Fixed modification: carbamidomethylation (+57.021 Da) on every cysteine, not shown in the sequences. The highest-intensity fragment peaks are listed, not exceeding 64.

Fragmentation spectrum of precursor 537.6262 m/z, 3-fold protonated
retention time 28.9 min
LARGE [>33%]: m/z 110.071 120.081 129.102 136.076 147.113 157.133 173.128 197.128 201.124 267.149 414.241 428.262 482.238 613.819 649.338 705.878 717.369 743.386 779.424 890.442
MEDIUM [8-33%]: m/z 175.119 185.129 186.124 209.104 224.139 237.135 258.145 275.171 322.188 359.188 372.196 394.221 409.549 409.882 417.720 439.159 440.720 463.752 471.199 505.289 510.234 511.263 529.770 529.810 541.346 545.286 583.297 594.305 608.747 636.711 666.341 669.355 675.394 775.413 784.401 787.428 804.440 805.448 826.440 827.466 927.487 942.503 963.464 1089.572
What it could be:
1) SLIAHFDVRPAEQK | confident
Mods: none
Elemental formula: C72H115N21O21
Calculated mass: 1609.8576 Da
Error: -0.5 ppm
Explained intensity: 38%
Bond coverage: 8 of 13
Species: Prevotella intermedia
Neutral mass: 1609.857 Da
Fragment annotation:
110.071: Imm-H
120.081: Imm-F
129.102: y1-H2O
147.113: y1
173.128: a2
201.124: b2
258.145: y2-NH3
275.171: y2
322.188: int(IAH)
414.241: y7 2+
471.199: int(AHFD)
545.286: y9 2+
613.819: y10 2+
649.338: y11 2+
705.878: y12 2+
784.401: b7
942.503: y8
1089.572: y9

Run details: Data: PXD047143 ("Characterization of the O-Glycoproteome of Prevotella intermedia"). Biological source: Prevotella intermedia ATCC 25611 = DSM 20706. Sample conditions: strain: ATCC 25611. Enzyme used for proteolysis: trypsin. Instrument = Orbitrap Fusion Lumos.